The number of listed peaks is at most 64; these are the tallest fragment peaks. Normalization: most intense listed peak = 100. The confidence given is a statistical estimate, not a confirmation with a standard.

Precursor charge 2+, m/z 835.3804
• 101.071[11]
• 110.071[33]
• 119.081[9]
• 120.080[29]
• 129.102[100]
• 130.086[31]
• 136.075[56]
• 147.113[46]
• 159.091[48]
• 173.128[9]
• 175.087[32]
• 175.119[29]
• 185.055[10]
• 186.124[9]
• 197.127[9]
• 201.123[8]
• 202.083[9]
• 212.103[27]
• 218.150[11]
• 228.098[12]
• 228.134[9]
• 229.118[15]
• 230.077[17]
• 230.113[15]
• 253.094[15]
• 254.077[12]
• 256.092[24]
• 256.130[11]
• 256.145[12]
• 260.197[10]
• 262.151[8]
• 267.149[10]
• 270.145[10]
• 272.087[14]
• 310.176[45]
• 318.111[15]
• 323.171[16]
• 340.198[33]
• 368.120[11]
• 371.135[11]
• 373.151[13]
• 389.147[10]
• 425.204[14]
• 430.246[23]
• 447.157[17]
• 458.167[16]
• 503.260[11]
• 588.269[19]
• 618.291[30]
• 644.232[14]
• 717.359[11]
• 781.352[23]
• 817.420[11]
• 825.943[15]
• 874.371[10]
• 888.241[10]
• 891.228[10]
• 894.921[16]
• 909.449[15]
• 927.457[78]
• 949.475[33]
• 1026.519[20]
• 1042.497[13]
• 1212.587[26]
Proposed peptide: [Acetyl]-NDWGEVPNKYDYK
Reliability: 0.90
Modifications: acetylation on the N-terminus
Calculated mass: 1668.7420 Da
Mass error: +2.5 ppm
Neutral mass: 1668.746 Da
Fragment assignments: y1 +K 147.113, y2 +Y 310.176, y3 +D 425.204, y4 +Y 588.269, y7 +PNK 927.457, y8 +V 1026.519, y10 +GE 1212.587, b2 +[Acetyl]-ND 272.087, b3 +W 458.167, b5 +GE 644.232, y1-H2O 129.102, y1-NH3 130.086, y7-H2O 909.449, b2-H2O 254.077, PNK internal 340.198, WGE internal 373.151, PNKY internal 503.260, PNKYD internal 618.291, PNKYDY internal 781.352, imm. Y 136.075, imm. W 159.091

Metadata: In terms of species, the sample is from Prevotella intermedia ATCC 25611 = DSM 20706. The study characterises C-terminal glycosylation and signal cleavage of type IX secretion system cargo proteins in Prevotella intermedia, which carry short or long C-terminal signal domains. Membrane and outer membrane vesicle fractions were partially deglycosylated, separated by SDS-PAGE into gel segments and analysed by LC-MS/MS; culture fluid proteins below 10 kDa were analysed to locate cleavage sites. Recorded for this sample: strain: ATCC 25611; medium: brain-heart infusion and tryptic soy broth with hemin, vitamin K and cysteine; time: 24 h growth. Protein cleavage by trypsin. The mass spectrometer was Orbitrap Fusion Lumos.